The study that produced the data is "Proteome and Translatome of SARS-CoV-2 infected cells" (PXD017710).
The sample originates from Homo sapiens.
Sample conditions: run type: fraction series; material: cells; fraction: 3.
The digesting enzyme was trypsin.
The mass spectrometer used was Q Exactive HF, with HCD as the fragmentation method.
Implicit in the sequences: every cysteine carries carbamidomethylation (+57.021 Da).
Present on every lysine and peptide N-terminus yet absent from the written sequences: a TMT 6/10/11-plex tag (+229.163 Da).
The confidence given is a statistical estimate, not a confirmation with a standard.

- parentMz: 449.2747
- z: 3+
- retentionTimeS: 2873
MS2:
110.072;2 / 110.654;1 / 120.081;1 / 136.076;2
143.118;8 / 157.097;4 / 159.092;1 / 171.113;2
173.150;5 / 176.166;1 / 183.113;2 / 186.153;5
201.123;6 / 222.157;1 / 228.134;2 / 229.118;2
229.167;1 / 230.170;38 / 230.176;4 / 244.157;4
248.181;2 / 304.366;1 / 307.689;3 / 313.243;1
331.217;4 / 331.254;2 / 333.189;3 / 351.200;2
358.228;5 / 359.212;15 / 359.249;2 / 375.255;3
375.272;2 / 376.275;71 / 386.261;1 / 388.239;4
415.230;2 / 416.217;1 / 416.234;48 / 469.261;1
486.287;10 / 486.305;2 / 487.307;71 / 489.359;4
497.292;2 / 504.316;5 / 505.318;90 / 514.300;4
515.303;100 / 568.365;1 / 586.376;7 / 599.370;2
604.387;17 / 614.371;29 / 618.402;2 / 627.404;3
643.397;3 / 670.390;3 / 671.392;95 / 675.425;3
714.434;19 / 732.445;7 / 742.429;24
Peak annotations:
y1 +K: 376.275
y2 +E: 505.318
y3 +V: 604.387
y4 +A: 675.425
y5 +G: 732.445
b1 +E: 359.212
b2 +G: 416.234
b3 +V: 515.303
b4 +V: 614.371
b5 +G: 671.392
b6 +A: 742.429
y1-NH3: 359.249
y2-H2O^2: 244.157
y3-H2O: 586.376
y5-H2O: 714.434
b3-H2O: 497.292
a1: 331.217
a2: 388.239
a3: 487.307
a5: 643.397
int. AV-CO: 143.118
int. GV: 157.097
int. AV: 171.113
int. VE-CO: 201.123
int. VGA: 228.134
int. VE: 229.118
intact tag: 230.170
Proposed peptides:
1. EGVVGAVEK [0.99]
PTMs: only the fixed ones; Elemental formula: C54[13C]8H106N12[15N]2O18; Calculated monoisotopic mass: 1344.8019 Da; Protein match: Gamma-synuclein (SNCG, O76070); Protein positions: 13-21; Organism: Homo sapiens; Order not fixed by the main ion series: none